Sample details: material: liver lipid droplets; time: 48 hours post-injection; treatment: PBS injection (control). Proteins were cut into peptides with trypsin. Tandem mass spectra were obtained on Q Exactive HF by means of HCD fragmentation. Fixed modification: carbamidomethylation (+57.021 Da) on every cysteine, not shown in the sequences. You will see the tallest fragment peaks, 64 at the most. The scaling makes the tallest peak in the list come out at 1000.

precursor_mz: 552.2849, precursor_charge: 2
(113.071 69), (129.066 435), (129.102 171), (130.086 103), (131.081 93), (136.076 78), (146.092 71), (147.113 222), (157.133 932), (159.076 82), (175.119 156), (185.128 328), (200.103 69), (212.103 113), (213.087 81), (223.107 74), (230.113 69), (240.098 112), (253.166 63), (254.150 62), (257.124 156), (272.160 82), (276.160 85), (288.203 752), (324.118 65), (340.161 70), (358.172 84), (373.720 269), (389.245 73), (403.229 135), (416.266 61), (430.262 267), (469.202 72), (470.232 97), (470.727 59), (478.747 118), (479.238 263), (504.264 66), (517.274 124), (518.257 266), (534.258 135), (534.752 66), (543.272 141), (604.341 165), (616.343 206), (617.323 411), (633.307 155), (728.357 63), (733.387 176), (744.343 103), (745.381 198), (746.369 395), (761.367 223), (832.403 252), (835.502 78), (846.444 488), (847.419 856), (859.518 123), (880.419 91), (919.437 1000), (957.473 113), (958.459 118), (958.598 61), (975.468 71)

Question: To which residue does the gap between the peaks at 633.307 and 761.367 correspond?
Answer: It works out to 128.060, which fits glutamine (Q) (residue mass 128.059).

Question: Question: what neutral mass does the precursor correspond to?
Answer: With 1.00728 as the proton mass, (m/z − 1.00728) × 2 = 1102.555 Da.

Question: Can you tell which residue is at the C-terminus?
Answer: Lysine (K)

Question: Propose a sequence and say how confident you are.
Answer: ALSAQEDLEK, probability 99%

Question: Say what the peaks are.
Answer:
mz,ion
147.11,y1
504.26,y4
633.31,y5
761.37,y6
832.40,y7
919.44,y8
185.13,b2
272.16,b3
129.10,y1-18
130.09,y1-17
744.34,y6-17
254.15,b3-18
157.13,a2
543.27,precursor-18(2+)
Looks chimeric with: GAQTEVNDLR (2+, m/z 551.78): b2 129.07, y1 175.12, b3 257.12, y2 288.20, b4 358.17, y3 403.23, y4 517.27, y5 616.34, y6 745.38